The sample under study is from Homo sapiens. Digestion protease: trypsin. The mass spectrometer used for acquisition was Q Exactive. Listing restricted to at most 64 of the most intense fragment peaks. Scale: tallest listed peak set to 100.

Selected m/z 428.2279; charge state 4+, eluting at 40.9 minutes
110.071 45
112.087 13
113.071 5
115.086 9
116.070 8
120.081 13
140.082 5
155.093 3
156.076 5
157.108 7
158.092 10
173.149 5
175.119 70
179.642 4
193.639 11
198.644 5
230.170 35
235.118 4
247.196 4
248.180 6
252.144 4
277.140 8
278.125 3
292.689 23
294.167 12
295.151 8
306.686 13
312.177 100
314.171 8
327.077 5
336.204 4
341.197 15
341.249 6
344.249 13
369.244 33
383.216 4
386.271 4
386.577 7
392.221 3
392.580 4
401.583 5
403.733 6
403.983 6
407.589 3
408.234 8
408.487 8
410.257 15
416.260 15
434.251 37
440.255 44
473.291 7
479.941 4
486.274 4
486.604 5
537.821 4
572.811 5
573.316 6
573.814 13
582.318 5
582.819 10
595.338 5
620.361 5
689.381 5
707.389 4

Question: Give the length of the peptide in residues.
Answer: The peptide has 9 residues.

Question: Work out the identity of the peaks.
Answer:
175.12  y1
312.18  y2
386.27  b1
193.64  b1(2+)
306.69  b3(2+)
157.11  y1-H2O
158.09  y1-NH3
294.17  y2-H2O
295.15  y2-NH3
595.34  b3-NH3
341.20  b4-H3PO4(2+)
403.73  prec-H3PO4(4+)
620.36  internal FK[TMT6plex]D
110.07  imm H
112.09  imm R-NH3
120.08  imm F
230.17  intact tag
403.98  prec-H3PO4(4+)+i

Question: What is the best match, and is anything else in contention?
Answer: [TMT6plex]-RPES[Phospho]FK[TMT6plex]DHR, probability 0.99

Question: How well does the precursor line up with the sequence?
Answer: The mass error is +0.5 ppm, as the calculated m/z is 428.2277.

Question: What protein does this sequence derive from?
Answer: Zinc finger protein 644 (ZNF644, Q9H582), residues 796 to 804.

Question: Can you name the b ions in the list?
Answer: b1 and b3.